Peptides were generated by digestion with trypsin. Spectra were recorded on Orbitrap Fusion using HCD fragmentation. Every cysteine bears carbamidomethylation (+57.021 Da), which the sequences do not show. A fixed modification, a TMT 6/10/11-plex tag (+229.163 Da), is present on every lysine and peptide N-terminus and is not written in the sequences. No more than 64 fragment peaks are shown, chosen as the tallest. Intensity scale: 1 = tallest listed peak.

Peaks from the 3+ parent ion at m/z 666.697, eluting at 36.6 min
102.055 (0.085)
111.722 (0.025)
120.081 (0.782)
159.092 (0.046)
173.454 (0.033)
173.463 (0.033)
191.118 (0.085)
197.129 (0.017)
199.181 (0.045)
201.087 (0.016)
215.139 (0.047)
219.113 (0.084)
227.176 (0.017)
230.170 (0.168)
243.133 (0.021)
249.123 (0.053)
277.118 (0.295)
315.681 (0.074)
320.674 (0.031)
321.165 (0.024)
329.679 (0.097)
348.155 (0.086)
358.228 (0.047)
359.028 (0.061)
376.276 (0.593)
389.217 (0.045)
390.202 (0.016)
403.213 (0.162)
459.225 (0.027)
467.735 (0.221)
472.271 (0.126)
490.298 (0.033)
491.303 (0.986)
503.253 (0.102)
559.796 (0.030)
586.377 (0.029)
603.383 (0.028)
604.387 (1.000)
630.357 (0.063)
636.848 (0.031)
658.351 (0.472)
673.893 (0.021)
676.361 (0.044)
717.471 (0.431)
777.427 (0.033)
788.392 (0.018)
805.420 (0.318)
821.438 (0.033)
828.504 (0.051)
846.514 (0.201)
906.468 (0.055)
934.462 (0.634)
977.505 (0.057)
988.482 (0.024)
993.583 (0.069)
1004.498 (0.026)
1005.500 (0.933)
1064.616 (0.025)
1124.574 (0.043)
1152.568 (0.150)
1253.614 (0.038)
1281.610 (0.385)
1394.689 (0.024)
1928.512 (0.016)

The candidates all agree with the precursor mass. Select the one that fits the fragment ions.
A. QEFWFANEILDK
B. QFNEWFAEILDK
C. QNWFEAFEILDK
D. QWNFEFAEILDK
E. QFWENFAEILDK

C, that is, QNWFEAFEILDK.

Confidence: almost certain, 99%
Assignments: y1 (376.276) | y2 (491.303) | y3 (604.387) | y4 (717.471) | y5 (846.514) | y6 (993.583) | y7 (1064.616) | b1 (358.228) | b2 (472.271) | b3 (658.351) | b4 (805.420) | b5 (934.462) | b6 (1005.500) | b7 (1152.568) | b8 (1281.610) | b9 (1394.689) | y3-H2O (586.377) | y5-H2O (828.504) | b4-NH3 (788.392) | b6-NH3 (988.482) | a3 (630.357) | a4 (777.427) | a5 (906.468) | a6 (977.505) | a7 (1124.574) | a8 (1253.614) | internal AF-CO (191.118) | internal IL-CO (199.181) | internal EA (201.087) | internal EI-CO (215.139) | internal AF (219.113) | internal IL (227.176) | internal EI (243.133) | internal FE-CO (249.123) | internal FE (277.118) | internal FEA (348.155) | internal FEI (390.202) | imm. E (102.055) | imm. F (120.081) | imm. W (159.092) | tag ion (230.170)